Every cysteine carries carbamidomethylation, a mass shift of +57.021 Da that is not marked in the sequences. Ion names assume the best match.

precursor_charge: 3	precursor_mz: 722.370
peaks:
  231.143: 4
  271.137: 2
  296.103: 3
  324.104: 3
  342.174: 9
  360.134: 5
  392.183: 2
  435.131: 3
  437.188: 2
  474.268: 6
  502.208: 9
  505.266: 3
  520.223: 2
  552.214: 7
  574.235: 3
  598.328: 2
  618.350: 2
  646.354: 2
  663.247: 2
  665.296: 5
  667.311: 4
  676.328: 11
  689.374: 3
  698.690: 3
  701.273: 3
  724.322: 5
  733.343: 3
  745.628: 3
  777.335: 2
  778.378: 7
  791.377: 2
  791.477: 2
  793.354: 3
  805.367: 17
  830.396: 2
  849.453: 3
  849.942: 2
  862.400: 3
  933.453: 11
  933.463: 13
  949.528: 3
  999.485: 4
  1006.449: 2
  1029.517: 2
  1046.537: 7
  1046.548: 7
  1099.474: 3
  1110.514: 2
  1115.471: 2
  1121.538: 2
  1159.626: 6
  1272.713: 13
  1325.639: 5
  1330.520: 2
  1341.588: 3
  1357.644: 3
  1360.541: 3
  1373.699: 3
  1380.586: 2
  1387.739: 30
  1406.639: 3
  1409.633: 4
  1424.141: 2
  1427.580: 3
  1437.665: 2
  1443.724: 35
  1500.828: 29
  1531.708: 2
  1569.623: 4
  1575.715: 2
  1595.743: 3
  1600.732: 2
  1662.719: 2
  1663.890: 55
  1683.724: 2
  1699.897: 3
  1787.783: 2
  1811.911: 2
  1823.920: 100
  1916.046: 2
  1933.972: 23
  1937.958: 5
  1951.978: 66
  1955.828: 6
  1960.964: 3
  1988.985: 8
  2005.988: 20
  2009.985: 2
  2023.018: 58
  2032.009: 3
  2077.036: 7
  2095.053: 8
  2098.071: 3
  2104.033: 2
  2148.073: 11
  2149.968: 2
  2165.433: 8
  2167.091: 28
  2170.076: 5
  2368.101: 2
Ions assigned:
474.268: y_4
676.328: y_6 +SD
805.367: y_7 +E
933.463: y_8 +K
1046.548: y_9 +I
1159.626: y_10 +I
1272.713: y_11 +L
1387.739: y_12 +D
1500.828: y_13 +I
1663.890: y_14 +Y
1823.920: y_15 +C
1951.978: y_16 +Q
2023.018: y_17 +A
698.690: y_18^3 +A
342.174: b_4
502.208: b_5 +C
1029.517: y_9-NH3
1933.972: y_16-H2O
2005.988: y_17-NH3
2077.036: y_18-NH3
324.104: int(CY)
360.134: int(AQC)
392.183: int(YID)
437.188: int(CYI)
505.266: int(YIDL)
552.214: int(CYID)
Assignment: AAAQCYIDLIIKESDNNVK
ID confidence: high
Chemical formula: C93H153N25O32S
Monoisotopic mass: 2164.0834 Da
Backbone bonds with an ion: 14 of 18
From protein: Coatomer subunit beta (COPB1, P53618)
Residues the ladder does not order: S14-D15, N16-K19

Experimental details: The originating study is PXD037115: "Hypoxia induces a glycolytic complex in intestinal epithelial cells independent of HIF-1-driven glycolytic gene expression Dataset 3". The origin of the sample is Homo sapiens. Experimental condition: strain: Caco-2; material: cells. Protease for the digest: trypsin. What were the spectra measured on? Q Exactive. Charge deconvolution was applied to those fragments whose charge was readable.